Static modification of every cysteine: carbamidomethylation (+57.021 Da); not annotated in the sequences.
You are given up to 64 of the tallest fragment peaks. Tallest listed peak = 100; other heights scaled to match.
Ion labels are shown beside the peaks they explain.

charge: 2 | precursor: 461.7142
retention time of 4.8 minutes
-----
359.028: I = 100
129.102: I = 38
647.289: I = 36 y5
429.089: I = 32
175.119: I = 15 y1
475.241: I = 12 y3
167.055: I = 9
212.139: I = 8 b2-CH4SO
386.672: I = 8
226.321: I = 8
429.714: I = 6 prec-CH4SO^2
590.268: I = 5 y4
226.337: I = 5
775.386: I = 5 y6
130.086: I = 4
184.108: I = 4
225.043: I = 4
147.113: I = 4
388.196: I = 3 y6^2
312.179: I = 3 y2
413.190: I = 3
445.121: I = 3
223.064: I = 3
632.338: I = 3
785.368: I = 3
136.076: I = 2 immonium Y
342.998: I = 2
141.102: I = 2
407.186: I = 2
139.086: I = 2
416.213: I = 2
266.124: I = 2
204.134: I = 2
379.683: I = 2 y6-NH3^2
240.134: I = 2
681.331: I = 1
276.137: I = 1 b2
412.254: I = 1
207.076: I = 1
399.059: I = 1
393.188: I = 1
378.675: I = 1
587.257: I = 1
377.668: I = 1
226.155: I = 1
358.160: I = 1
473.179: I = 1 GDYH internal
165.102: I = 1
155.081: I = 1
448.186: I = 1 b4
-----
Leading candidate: M[Oxidation]KGDYHR 99%
Chemical formula: C38H59N13O12S; Precursor error: +1.3 ppm; Matched intensity: 28%; Backbone bonds with an ion: 6 of 6; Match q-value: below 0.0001; Taxon: Rattus norvegicus; Observed mass: 921.414 Da; Order not fixed by the main ion series: none

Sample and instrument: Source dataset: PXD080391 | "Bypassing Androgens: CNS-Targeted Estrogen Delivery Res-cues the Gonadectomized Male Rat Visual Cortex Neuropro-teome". This one is from Rattus norvegicus. For digestion, trypsin was used. Measured on Orbitrap Exploris 480.